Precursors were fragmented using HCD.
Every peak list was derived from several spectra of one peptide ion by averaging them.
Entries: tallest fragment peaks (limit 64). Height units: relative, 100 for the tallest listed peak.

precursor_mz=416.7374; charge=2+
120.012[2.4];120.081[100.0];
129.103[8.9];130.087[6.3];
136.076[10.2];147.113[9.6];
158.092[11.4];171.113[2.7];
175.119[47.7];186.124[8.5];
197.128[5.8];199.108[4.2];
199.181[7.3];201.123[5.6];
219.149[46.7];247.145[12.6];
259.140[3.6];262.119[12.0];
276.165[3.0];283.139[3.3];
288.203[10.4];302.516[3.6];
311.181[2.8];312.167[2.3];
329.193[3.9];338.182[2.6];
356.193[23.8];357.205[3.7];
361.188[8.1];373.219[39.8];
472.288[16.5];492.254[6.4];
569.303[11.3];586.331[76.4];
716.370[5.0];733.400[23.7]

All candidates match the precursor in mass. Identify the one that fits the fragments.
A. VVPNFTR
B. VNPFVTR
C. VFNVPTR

VFNVPTR, choice C. The b and y ions that match come to 3 for A, 4 for B and 8 for C.

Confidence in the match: secure
Fragment ions: 175.119 y1 | 276.165 y2 | 373.219 y3 | 472.288 y4 | 586.331 y5 | 733.400 y6 | 247.145 b2 | 361.188 b3 | 158.092 y1-NH3 | 259.140 y2-NH3 | 356.193 y3-NH3 | 569.303 y5-NH3 | 716.370 y6-NH3 | 219.149 a2 | 171.113 PT-CO internal | 197.128 VP internal | 199.108 PT internal | 262.119 FN internal | 120.081 F immonium